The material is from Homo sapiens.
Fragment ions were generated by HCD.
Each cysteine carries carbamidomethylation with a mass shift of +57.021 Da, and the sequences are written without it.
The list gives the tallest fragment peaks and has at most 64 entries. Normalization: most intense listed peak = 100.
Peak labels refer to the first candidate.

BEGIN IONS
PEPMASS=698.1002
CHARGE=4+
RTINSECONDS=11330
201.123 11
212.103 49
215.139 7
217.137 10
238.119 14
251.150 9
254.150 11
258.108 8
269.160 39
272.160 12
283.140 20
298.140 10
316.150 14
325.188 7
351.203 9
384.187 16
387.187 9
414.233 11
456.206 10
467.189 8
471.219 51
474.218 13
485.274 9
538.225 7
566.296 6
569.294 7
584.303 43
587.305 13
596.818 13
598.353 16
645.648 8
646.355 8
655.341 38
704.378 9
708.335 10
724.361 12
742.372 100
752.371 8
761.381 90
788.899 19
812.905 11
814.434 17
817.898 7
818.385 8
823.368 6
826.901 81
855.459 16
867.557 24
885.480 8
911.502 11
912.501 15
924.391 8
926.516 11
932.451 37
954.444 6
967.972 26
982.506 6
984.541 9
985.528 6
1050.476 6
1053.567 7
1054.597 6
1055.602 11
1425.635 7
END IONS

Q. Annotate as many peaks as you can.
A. 201.123 [int LS], 212.103 [int PN], 215.139 [int LT], 251.150 [y2-H2O], 254.150 [int ALS-H2O], 258.108 [int ADA], 269.160 [y2], 272.160 [int ALS], 283.140 [int PNA], 298.140 [int LSD-H2O], 316.150 [int LSD], 384.187 [y3], 387.187 [int TN[Deamidated]AV], 414.233 [b4], 467.189 [int HVDD], 471.219 [y4], 485.274 [b5], 566.296 [y5-H2O], 569.294 [y11++], 584.303 [y5], 596.818 [b12++], 598.353 [b6], 645.648 [b19+++], 646.355 [b13++], 655.341 [y6], 724.361 [y7-H2O], 742.372 [y7], 752.371 [b15-H2O++], 761.381 [b15++], 814.434 [b8], 817.898 [b16-H2O++], 818.385 [b16-NH3++], 826.901 [b16++], 855.459 [y8], 885.480 [b9], 932.451 [b18++], 967.972 [b19++], 984.541 [b10]

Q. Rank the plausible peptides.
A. KVADALTN[Deamidated]AVAHVDDMPNALSALSDLH [almost certain, 99%]

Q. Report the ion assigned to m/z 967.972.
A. m/z 967.972 corresponds to b19++, i.e. the first 19 residues (KVADALTNAVAHVDDMPNA), charge 2+.

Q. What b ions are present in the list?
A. b4, b5, b6, b8, b9, b10, b12, b13, b15, b16, b18 and b19.